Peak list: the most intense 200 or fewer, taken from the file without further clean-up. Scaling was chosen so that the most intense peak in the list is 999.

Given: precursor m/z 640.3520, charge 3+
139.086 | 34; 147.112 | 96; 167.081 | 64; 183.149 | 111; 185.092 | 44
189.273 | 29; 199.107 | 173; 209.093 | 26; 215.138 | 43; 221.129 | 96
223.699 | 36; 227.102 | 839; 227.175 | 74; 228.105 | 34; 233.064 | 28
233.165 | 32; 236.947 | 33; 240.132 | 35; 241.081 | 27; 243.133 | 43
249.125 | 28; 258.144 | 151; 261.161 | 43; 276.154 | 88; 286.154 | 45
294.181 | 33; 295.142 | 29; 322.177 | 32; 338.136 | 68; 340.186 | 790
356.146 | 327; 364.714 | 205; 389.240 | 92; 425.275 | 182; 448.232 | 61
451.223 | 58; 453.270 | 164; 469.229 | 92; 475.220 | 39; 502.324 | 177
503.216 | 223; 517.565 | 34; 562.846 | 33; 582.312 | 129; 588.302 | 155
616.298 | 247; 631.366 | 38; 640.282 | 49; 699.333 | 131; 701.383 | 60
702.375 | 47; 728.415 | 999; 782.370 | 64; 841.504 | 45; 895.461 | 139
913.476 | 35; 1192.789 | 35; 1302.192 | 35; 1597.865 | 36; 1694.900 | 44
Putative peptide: LPEEFLTTFLPELIEK, probability 0.99
Molecular formula: C92H143N17O27
Monoisotopic mass: 1918.0339 Da
Mass error: +0.1 ppm
Intensity explained: 80%
Bonds covered: 10 of 15
Source protein: Isoprenyl transferase (uppS, A0A0B6AJM0)
Species: Priestia megaterium
Fragment ions:
y1+	147.11
a2+	183.15
PE-CO internal	199.11
PE-H2O internal	209.09
LT internal	215.14
TF-CO internal	221.13
PE internal	227.10
LI internal	227.18
PE internal isotope	228.11
FL-CO internal	233.17
EL internal	243.13
TF internal	249.13
y2-H2O+	258.14
FL internal	261.16
y2+	276.15
b3-H2O+	322.18
PEE-H2O internal	338.14
b3+	340.19
PEE internal	356.15
y6++	364.71
y3+	389.24
b4-H2O+	451.22
LPEL internal	453.27
b4+	469.23
y4+	502.32
PEEF internal	503.22
PELIE internal	582.31
a5+	588.30
b5+	616.30
y5+	631.37
y6+	728.42
y7+	841.50

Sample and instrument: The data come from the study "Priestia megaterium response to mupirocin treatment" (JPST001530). The sample material stems from Priestia megaterium NBRC 15308 = ATCC 14581. Proteomic analysis of Priestia megaterium cells on a Q Exactive mass spectrometer. Experimental condition: strain: NBRC 15308 (ATCC 14581). The enzyme used for digestion was trypsin. Instrument of acquisition: Q Exactive.